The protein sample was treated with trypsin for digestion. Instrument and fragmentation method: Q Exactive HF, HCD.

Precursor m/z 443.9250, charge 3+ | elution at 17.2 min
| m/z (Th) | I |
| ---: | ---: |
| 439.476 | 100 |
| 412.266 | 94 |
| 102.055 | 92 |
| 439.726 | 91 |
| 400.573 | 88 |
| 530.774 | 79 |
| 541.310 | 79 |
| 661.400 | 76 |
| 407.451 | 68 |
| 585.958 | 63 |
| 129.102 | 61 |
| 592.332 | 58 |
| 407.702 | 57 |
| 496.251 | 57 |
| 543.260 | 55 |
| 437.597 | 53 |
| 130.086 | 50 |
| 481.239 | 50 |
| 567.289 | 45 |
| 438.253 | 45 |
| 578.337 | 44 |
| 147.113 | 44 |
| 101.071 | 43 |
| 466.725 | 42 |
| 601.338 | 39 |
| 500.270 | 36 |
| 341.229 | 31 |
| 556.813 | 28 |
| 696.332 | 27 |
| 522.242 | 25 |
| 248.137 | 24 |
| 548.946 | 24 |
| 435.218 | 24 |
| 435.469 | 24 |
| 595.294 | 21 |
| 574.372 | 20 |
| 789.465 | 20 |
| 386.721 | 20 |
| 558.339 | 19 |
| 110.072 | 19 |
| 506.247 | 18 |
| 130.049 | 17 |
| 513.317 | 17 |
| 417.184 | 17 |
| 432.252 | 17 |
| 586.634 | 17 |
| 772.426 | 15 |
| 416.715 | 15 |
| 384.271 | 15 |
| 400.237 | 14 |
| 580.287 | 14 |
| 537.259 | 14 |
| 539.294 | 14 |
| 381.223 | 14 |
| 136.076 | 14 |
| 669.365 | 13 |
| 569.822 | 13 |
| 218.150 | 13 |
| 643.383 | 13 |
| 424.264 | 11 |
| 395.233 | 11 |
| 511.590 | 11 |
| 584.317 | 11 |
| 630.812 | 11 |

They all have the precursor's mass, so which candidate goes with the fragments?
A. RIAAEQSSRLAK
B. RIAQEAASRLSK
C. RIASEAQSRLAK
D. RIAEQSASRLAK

A, i.e. RIAAEQSSRLAK.

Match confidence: high
Fragment matches: 147.113 [y1]; 218.150 [y2]; 574.372 [y5]; 661.400 [y6]; 789.465 [y7]; 395.233 [y7(2+)]; 341.229 [b3]; 412.266 [b4]; 541.310 [b5]; 669.365 [b6]; 500.270 [b9(2+)]; 556.813 [b10(2+)]; 592.332 [b11(2+)]; 129.102 [y1-H2O]; 130.086 [y1-NH3]; 643.383 [y6-H2O]; 772.426 [y7-NH3]; 386.721 [y7-NH3(2+)]; 384.271 [a4]; 513.317 [a5]; 438.253 [parent-NH3(3+)]; 101.071 [imm(Q)]; 102.055 [imm(E)]